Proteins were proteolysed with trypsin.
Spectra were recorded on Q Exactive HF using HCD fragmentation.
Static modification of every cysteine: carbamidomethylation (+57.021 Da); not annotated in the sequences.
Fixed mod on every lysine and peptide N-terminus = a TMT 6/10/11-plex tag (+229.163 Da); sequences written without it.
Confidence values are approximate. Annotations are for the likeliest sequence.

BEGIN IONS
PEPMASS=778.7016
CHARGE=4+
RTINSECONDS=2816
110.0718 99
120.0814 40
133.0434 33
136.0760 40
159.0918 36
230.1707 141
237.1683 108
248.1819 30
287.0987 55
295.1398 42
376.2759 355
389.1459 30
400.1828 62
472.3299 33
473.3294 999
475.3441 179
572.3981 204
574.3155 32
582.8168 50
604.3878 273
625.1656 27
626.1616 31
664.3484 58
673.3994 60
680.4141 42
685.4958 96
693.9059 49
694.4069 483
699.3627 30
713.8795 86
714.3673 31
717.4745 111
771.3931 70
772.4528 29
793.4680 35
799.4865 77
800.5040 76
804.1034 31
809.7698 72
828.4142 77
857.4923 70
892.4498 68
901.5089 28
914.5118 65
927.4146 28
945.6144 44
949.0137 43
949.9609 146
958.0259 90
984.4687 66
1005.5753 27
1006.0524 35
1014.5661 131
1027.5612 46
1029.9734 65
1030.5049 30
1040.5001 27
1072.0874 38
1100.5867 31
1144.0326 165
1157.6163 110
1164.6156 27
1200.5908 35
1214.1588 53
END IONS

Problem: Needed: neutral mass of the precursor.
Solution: 3110.777 Da, calculated as (m/z − 1.00728) × 4.

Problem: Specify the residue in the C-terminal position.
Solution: Lysine (K)

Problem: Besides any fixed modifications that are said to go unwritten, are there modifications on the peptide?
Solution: Yes, the peptide is modified: deamidation on N15.

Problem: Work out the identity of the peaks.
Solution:
376.2759: y1 +K
473.3294: y2 +P
237.1683: y2^2+
572.3981: y3 +V
574.3155: b3 +MVN
673.3994: b4 +V
772.4528: b5 +V
901.5089: b6 +E
694.4069: b8^2+ +EK
793.4680: b10^2+ +PT
857.4923: b11^2+ +Q
914.5118: b12^2+ +N
958.0259: b13^2+ +S
1014.5661: b14^2+ +L
1072.0874: b15^2+ +N(+0.98)
1100.5867: b16^2+ +G
1157.6163: b17^2+ +N
1214.1588: b18^2+ +L
949.0137: b13-18^2+
1005.5753: b14-18^2+
1006.0524: b14-17^2+
287.0987: int. N(+0.98)GN
400.1828: int. LN(+0.98)GN
230.1707: tag ion

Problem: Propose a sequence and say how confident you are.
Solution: MVNVVEEKPTQNSLN(+0.98)GNLLVPK - good, 95%

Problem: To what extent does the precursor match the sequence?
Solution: A theoretical m/z of 778.6977 puts the error at +5.0 ppm.